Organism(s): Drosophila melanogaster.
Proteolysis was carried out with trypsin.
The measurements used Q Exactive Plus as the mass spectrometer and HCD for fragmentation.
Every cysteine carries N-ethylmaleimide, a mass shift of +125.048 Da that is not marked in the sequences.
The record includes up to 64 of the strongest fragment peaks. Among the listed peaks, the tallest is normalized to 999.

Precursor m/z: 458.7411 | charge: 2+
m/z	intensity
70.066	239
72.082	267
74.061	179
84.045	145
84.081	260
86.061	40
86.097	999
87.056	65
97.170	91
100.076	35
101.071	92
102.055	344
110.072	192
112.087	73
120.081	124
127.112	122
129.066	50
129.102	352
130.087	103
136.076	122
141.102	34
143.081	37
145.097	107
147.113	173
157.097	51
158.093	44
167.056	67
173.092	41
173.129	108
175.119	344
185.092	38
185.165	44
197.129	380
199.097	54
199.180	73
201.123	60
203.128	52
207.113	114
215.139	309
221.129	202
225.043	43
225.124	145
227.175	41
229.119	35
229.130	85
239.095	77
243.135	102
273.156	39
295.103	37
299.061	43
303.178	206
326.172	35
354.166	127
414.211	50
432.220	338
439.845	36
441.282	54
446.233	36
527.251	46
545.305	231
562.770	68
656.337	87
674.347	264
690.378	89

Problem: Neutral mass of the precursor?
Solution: 915.468 Da, calculated as (m/z − 1.00728) × 2.

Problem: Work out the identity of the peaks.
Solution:
84.05: imm(E-H2O)
86.10: imm(L/I)
101.07: imm(Q)
102.06: a1
112.09: imm(R-NH3)
158.09: y1-NH3
175.12: y1
215.14: a2
225.12: b2-H2O
243.14: b2
273.16: y4(2+)
303.18: y2
354.17: b3-H2O
414.21: y3-H2O
432.22: y3
545.31: y4
656.34: y5-H2O
674.35: y5

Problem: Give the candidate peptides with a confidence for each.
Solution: ELEIEQR (prob. 98%)